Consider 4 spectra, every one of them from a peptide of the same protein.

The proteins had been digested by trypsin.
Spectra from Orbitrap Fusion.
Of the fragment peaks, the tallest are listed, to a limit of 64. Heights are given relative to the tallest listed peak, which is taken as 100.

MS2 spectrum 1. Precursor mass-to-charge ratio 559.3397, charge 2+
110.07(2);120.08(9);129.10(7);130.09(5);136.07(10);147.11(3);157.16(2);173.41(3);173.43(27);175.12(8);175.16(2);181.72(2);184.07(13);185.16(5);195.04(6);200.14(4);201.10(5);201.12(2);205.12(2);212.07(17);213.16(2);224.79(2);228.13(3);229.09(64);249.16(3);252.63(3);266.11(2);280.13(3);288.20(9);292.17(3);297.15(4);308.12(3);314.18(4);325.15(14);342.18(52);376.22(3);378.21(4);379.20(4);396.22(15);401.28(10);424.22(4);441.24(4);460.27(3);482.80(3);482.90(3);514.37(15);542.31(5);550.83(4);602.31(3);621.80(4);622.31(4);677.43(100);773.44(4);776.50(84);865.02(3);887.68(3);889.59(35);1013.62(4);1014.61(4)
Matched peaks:
| m/z | ion |
|---|---|
| 175.12 | y1 +R |
| 288.20 | y2 +L |
| 401.28 | y3 +L |
| 514.37 | y4 +L |
| 677.43 | y5 +Y |
| 776.50 | y6 +V |
| 889.59 | y7 +L |
| 229.09 | b2 +NN |
| 342.18 | b3 +L |
| 441.24 | b4 +V |
| 212.07 | b2-NH3 |
| 325.15 | b3-NH3 |
| 424.22 | b4-NH3 |
| 201.10 | a2 |
| 314.18 | a3 |
| 550.83 | parent-NH3++ |
| 185.16 | int. LV-CO |
| 200.14 | int. NL-CO |
| 213.16 | int. LV |
| 228.13 | int. NL |
| 376.22 | int. LVY |
| 136.07 | Imm-Y |
Peptide call: NNLVYLLLR (prob. 0.99)

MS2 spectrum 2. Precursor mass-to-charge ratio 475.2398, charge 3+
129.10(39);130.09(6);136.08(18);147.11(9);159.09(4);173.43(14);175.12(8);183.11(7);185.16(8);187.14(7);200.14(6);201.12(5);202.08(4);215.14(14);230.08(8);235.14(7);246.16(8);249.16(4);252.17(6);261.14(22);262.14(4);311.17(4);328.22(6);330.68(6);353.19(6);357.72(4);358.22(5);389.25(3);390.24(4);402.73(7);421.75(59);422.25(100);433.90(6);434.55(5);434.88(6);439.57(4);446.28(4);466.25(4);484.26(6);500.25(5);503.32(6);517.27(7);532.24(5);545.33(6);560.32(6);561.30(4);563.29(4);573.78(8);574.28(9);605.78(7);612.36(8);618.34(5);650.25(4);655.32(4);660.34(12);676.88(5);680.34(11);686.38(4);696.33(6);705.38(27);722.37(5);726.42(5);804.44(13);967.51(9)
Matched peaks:
| m/z | ion |
|---|---|
| 147.11 | y1 +K |
| 262.14 | y2 +D |
| 390.24 | y3 +K |
| 503.32 | y4 +L |
| 252.17 | y4++ |
| 618.34 | y5 +D |
| 705.38 | y6 +S |
| 353.19 | y6++ |
| 804.44 | y7 +V |
| 402.73 | y7++ |
| 967.51 | y8 +Y |
| 484.26 | y8++ |
| 230.08 | b2 +ND |
| 129.10 | y1-H2O |
| 130.09 | y1-NH3 |
| 202.08 | a2 |
| 136.08 | Imm-Y |
Peptide call: NDNLYVSDLKDK (prob. 0.99)

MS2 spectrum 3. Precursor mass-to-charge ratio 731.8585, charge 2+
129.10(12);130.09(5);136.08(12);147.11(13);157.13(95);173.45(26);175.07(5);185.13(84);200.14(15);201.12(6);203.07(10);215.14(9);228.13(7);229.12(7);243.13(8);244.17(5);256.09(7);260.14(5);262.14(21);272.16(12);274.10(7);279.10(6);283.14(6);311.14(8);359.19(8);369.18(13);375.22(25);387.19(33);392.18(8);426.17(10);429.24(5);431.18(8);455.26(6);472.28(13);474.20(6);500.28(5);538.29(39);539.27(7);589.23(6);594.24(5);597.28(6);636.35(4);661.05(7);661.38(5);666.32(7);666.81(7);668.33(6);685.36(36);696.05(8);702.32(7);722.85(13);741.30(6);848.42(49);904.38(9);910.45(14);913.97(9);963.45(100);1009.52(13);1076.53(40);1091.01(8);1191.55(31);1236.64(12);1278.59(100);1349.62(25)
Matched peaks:
| m/z | ion |
|---|---|
| 147.11 | y1 +K |
| 262.14 | y2 +D |
| 375.22 | y3 +L |
| 538.29 | y4 +Y |
| 685.36 | y5 +F |
| 848.42 | y6 +Y |
| 963.45 | y7 +D |
| 1076.53 | y8 +I |
| 1191.55 | y9 +D |
| 1278.59 | y10 +S |
| 1349.62 | y11 +A |
| 185.13 | b2 +LA |
| 272.16 | b3 +S |
| 387.19 | b4 +D |
| 500.28 | b5 +I |
| 129.10 | y1-H2O |
| 130.09 | y1-NH3 |
| 668.33 | y5-NH3 |
| 666.32 | y11-H2O++ |
| 369.18 | b4-H2O |
| 597.28 | b6-H2O |
| 157.13 | a2 |
| 244.17 | a3 |
| 359.19 | a4 |
| 472.28 | a5 |
| 722.85 | parent-H2O++ |
| 175.07 | int. SD-CO |
| 201.12 | int. DI-CO |
| 203.07 | int. SD |
| 229.12 | int. DI |
| 256.09 | int. ASD-H2O |
| 274.10 | int. ASD |
| 279.10 | int. DY |
| 283.14 | int. YF-CO |
| 311.14 | int. YF |
| 392.18 | int. IDY |
| 426.17 | int. DYF |
| 431.18 | int. SDID |
| 474.20 | int. YFY |
| 589.23 | int. DYFY |
| 136.08 | Imm-Y |
| 666.81 | y11-H2O++ M+1 |
Peptide call: LASDIDYFYLDK (prob. 0.99)

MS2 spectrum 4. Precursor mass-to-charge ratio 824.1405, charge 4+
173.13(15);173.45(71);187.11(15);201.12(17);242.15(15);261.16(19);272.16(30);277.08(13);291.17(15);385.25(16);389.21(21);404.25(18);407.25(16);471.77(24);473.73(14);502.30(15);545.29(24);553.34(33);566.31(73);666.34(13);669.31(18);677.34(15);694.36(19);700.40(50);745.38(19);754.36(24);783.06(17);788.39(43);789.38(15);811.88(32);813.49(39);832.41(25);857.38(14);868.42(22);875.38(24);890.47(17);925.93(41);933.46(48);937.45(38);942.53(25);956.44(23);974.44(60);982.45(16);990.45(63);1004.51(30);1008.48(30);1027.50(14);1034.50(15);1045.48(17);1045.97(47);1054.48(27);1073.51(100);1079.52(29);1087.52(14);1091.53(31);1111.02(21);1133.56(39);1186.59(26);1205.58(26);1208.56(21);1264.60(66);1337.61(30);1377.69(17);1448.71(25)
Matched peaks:
| m/z | ion |
|---|---|
| 566.31 | y6 |
| 694.36 | y7 +Q |
| 937.45 | y9 +NE |
| 1008.48 | y10 +A |
| 1079.52 | y11 +A |
| 1208.56 | y12 +E |
| 1337.61 | y13 +E |
| 669.31 | y13++ |
| 754.36 | y15++ +AV |
| 811.88 | y16++ +D |
| 868.42 | y17++ +L |
| 925.93 | y18++ +D |
| 990.45 | y19++ +E |
| 1054.48 | y20++ +Q |
| 1111.02 | y21++ +L |
| 875.38 | b8 |
| 974.44 | b9 +V |
| 1073.51 | b10 +V |
| 1186.59 | b11 +L |
| 677.34 | y7-NH3 |
| 1045.48 | y20-H2O++ |
| 1045.97 | y20-NH3++ |
| 956.44 | b9-H2O |
| 1034.50 | b19-H2O++ |
| 187.11 | a2 |
| 173.13 | int. TV-CO |
| 201.12 | int. TV |
| 242.15 | int. LQ |
Peptide call: VDNDSDKTVVLQEDLDAVEEAANEQPAGGHK (prob. 0.99)

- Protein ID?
  Zinc-ribbon domain-containing protein (CLOSTASPAR_02760, C0D0H4, [Clostridium] asparagiforme).

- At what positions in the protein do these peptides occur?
  VDNDSDKTVVLQEDLDAVEEAANEQPAGGHK (18-48), NDNLYVSDLKDK (292-303), LASDIDYFYLDK (306-317), NNLVYLLLR (595-603).

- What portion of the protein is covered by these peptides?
  Sequence coverage: 64/763 residues, 8%.